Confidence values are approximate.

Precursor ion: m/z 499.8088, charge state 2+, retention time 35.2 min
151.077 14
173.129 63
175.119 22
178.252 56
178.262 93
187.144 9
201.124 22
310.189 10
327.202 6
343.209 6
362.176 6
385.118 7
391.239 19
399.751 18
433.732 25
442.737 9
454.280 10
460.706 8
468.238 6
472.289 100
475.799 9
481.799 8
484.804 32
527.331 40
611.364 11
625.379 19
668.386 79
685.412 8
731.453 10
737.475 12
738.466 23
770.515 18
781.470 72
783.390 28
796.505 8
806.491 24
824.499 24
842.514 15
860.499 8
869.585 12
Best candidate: SLLGRPLSR, 0.99
PTMs: none; Molecular formula: C43H79N15O12; Precursor error: -0.2 ppm; Matched intensity: 55%; Bonds covered: 5 of 8; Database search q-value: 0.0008; Protein match: Peroxisomal ATPase PEX1 (PEX1, O43933); Position in protein: 573-581; Neutral mass: 997.603 Da; Order not fixed by the main ion series: S1-L2, G4-R5, P6-L7
Ions assigned:
| m/z | ion |
|---|---|
| 173.129 | a(2) |
| 175.119 | y(1) |
| 201.124 | b(2) |
| 343.209 | y(6)^2 |
| 391.239 | y(7)-NH3^2 |
| 399.751 | y(7)^2 |
| 454.280 | y(4)-H2O |
| 472.289 | y(4) |
| 527.331 | b(5) |
| 611.364 | y(5)-NH3 |
| 668.386 | y(6)-NH3 |
| 685.412 | y(6) |
| 737.475 | b(7) |
| 781.470 | y(7)-NH3 |
| 796.505 | a(8) |
| 806.491 | b(8)-H2O |
| 824.499 | b(8) |

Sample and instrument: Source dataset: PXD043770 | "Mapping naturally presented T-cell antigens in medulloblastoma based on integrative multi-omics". Organism(s): Homo sapiens. Sample details: material: brain tumor tissue; clinical group: medulloblastoma; extract: HLA class I immunoprecipitation (W6/32). No protease digestion was performed before the peptides were measured. Acquisition details: instrument Orbitrap Fusion Lumos, fragmentation CID.